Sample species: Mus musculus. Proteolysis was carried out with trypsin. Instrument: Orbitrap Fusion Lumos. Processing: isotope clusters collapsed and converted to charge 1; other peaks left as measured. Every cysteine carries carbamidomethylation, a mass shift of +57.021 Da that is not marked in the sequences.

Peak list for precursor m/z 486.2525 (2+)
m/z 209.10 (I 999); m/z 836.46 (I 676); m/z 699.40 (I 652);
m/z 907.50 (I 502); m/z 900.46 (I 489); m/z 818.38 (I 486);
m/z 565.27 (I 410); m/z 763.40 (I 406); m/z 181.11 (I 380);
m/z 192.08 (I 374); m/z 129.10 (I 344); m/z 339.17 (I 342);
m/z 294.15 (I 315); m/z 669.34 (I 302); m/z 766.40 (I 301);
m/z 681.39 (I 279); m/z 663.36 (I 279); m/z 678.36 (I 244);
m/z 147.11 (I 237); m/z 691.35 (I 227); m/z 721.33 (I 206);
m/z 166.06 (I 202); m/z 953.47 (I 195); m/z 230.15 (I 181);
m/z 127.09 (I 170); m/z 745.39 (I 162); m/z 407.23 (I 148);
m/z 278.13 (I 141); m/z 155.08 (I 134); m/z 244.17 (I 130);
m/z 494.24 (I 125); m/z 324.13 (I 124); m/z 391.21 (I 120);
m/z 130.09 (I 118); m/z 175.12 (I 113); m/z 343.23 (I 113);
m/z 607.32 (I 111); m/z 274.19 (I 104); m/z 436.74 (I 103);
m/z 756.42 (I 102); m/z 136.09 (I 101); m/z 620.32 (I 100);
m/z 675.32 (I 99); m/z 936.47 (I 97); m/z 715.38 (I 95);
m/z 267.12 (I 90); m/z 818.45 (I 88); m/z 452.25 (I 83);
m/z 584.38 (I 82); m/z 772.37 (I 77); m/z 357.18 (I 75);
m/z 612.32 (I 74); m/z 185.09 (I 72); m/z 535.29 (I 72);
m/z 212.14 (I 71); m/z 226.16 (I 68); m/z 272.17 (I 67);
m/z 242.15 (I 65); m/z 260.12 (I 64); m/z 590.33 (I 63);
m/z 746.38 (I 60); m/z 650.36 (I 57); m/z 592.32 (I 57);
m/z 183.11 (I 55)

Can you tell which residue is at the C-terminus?
Lysine, symbol K.

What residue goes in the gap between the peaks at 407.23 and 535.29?
The gap comes to 128.06. The residue that fits is glutamine (Q), residue mass 128.06.

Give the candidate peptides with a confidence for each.
1. AHS[+27.9949]IQIM[+15.9949]K (prob. 90%)

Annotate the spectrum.
147.11 y1+ +K | 294.15 y2+ +M[+15.9949] | 407.23 y3+ +I | 535.29 y4+ +Q | 763.40 y6+ +S[+27.9949]I | 900.46 y7+ +H | 209.10 b2+ +AH | 324.13 b3+ +S[+27.9949] | 565.27 b5+ +IQ | 678.36 b6+ +I | 129.10 y1-H2O+ | 130.09 y1-NH3+ | 230.15 y2-CH4SO+ | 343.23 y3-CH4SO+ | 584.38 y5-CH4SO+ | 699.40 y6-CH4SO+ | 745.39 y6-H2O+ | 746.38 y6-NH3+ | 836.46 y7-CH4SO+ | 181.11 a2+ | 650.36 a6+ | 339.17 S[+27.9949]IQ-H2O internal | 357.18 S[+27.9949]IQ internal | 494.24 HS[+27.9949]IQ internal

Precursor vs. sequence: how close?
The mass error is -0.2 ppm, as the calculated m/z is 486.2526.

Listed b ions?
b2, b3, b5 and b6.

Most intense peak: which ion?
m/z 209.10 is assigned as b2+, that is, the first 2 residues (AH), charge 1+.